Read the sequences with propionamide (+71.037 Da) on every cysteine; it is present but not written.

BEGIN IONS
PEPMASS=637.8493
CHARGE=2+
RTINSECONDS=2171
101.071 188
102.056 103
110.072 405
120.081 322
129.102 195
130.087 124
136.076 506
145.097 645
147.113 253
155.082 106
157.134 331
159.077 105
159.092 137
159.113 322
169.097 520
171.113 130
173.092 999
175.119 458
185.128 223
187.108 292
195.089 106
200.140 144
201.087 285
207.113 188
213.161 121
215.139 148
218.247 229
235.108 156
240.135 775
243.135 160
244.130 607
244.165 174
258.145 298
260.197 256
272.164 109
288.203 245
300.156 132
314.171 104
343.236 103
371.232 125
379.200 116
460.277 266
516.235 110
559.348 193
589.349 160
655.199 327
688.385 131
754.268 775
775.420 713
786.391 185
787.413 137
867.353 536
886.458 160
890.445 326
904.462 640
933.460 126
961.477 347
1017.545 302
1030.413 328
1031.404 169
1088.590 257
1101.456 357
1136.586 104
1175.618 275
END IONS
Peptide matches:
1) VSALESEVAELK (secure)
Modifications: none | Theoretical neutral mass: 1273.6765 Da | Precursor mass error: +5.9 ppm | Bonds covered: 11 of 11 | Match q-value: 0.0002
Annotated peaks: {"147.113": "y1+", "260.197": "y2+", "460.277": "y4+", "559.348": "y5+", "688.385": "y6+", "775.420": "y7+", "904.462": "y8+", "1017.545": "y9+", "1088.590": "y10+", "1175.618": "y11+", "187.108": "b2+", "258.145": "b3+", "371.232": "b4+", "886.458": "b9+", "129.102": "y1-H2O+", "130.087": "y1-NH3+", "169.097": "b2-H2O+", "240.135": "b3-H2O+", "159.113": "a2+", "343.236": "a4+", "300.156": "EVA internal", "314.171": "ALE internal", "102.056": "imm(E)"}

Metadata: Protein digestion was performed with trypsin. Mass spectrometer used: Q Exactive.